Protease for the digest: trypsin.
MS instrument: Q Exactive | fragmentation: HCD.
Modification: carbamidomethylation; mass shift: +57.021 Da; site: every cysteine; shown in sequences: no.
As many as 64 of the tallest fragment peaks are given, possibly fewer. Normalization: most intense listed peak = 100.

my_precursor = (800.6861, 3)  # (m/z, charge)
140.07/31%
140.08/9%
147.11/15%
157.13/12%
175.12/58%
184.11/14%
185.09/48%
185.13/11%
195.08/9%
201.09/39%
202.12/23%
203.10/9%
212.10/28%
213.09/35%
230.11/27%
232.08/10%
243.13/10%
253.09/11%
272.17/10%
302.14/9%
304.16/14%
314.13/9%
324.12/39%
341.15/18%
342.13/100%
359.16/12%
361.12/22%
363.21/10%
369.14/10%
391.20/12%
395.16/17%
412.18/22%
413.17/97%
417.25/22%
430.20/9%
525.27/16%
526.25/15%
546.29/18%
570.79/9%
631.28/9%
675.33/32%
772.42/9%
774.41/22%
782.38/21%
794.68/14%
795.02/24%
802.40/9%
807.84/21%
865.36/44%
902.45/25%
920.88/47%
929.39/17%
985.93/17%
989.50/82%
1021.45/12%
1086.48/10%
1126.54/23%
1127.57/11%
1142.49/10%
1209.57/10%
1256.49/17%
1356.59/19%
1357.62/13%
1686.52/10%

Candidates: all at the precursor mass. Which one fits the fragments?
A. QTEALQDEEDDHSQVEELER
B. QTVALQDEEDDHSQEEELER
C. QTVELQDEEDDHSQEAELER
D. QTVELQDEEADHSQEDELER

A
The b and y ions that match come to 18 for A, 6 for B, 5 for C and 6 for D.

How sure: very strong, 99%
Marked peaks: y(1) = 175.12, y(2) = 304.16, y(3) = 417.25, y(4) = 546.29, y(5) = 675.33, y(6) = 774.41, y(7) = 902.45, y(8) = 989.50, y(9) = 1126.54, y(11) = 1356.59, y(13)++ = 807.84, y(14)++ = 865.36, y(15)++ = 929.39, y(16)++ = 985.93, y(17)++ = 1021.45, b(2) = 230.11, b(3) = 359.16, b(4) = 430.20, y(15)-NH3++ = 920.88, b(2)-H2O = 212.10, b(2)-NH3 = 213.09, b(3)-H2O = 341.15, b(3)-NH3 = 342.13, b(4)-H2O = 412.18, b(4)-NH3 = 413.17, b(5)-H2O = 525.27, b(5)-NH3 = 526.25, b(11)-H2O = 1256.49, a(2) = 202.12, precursor-H2O+++ = 794.68, precursor-NH3+++ = 795.02, internal AL-CO = 157.13, internal AL = 185.13, internal EA = 201.09, internal EL = 243.13, internal DH = 253.09